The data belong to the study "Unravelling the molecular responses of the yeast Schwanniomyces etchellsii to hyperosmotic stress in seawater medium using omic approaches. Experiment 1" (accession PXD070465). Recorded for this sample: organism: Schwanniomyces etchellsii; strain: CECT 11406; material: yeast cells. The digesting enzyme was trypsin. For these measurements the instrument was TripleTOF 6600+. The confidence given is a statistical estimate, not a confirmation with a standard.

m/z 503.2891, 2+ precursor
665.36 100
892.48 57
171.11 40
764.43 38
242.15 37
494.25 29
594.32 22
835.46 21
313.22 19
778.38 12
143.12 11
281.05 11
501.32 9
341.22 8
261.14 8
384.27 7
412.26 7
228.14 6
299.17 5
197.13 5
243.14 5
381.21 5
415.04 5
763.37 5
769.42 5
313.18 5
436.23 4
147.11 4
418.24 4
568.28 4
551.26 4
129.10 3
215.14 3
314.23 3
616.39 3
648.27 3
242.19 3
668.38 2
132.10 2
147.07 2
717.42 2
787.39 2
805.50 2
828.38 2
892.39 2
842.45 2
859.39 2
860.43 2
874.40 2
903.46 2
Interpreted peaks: 147.11: y1 +K, 381.21: y3 +YA, 594.32: y5 +VN, 665.36: y6 +A, 764.43: y7 +V, 835.46: y8 +A, 418.24: y8(2+), 892.48: y9 +G, 171.11: b2 +LG, 242.15: b3 +A, 341.22: b4 +V, 412.26: b5 +A, 842.45: b9-NH3, 143.12: a2, 313.22: a4, 228.14: GAV internal, 299.17: GAVA internal
Possible peptides: {"LGAVAVNYAK": "near certain"}
Mods: none; Intensity explained: 71%; Neutral mass: 1004.564 Da; Order not fixed by the main ion series: V6-N7, Y8-A9